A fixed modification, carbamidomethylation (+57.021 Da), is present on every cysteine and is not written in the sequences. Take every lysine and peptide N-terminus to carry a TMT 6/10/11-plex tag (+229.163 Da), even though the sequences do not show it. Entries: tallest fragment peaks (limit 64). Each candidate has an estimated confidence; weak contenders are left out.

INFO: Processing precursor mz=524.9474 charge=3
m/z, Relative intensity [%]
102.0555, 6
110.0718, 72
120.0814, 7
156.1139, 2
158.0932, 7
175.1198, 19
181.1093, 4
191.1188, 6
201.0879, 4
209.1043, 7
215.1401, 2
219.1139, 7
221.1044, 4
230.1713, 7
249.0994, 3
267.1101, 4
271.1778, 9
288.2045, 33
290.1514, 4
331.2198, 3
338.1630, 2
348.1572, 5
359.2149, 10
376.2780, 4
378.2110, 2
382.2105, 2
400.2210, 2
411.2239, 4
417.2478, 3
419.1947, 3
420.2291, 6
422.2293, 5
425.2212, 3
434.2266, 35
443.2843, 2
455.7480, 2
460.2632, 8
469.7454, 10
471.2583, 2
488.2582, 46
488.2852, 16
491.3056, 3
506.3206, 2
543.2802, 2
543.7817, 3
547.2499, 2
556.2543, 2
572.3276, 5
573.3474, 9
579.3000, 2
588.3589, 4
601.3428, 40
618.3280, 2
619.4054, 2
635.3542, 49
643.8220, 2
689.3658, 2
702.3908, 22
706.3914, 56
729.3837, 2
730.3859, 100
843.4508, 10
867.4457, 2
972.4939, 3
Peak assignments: 175.1198: y1, 288.2045: y2, 417.2478: y3, 488.2852: y4, 635.3542: y5, 706.3914: y6, 843.4508: y7, 422.2293: y7 2+, 972.4939: y8, 359.2149: b1, 488.2582: b2, 601.3428: b3, 730.3859: b4, 867.4457: b5, 434.2266: b5 2+, 469.7454: b6 2+, 543.2802: b7 2+, 158.0932: y1-NH3, 271.1778: y2-NH3, 400.2210: y3-NH3, 471.2583: y4-NH3, 618.3280: y5-NH3, 689.3658: y6-NH3, 425.2212: b5-H2O 2+, 331.2198: a1, 460.2632: a2, 573.3474: a3, 702.3908: a4, 181.1093: int(HA-CO), 191.1188: int(AF-CO), 201.0879: int(AE), 209.1043: int(HA), 219.1139: int(AF), 249.0994: int(EH-H2O), 267.1101: int(EH), 290.1514: int(AFA), 348.1572: int(FAE), 419.1947: int(AFAE), 102.0555: immonium E, 110.0718: immonium H, 120.0814: immonium F, 230.1713: intact tag, 543.7817: b7 2+ 13C
Suggested sequence: EELEHAFAELR
Match confidence: 99%
Calculated monoisotopic mass: 1571.8147 Da; Bonds covered: 10 of 10; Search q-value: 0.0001; Source protein: Pirin domain protein (Dhaf_4026, B8FT20); Species: Desulfitobacterium hafniense; Observed mass: 1571.820 Da

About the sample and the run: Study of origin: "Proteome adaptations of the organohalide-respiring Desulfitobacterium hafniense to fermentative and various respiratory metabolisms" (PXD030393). The origin of the sample is Desulfitobacterium hafniense DCB-2. Conditions of this sample: strain: DCB-2; material: cells; extract: OFF-Gel peptide fraction; fraction: 01. Cleavage enzyme: trypsin. Which instrument and fragmentation? Orbitrap Fusion Lumos and HCD.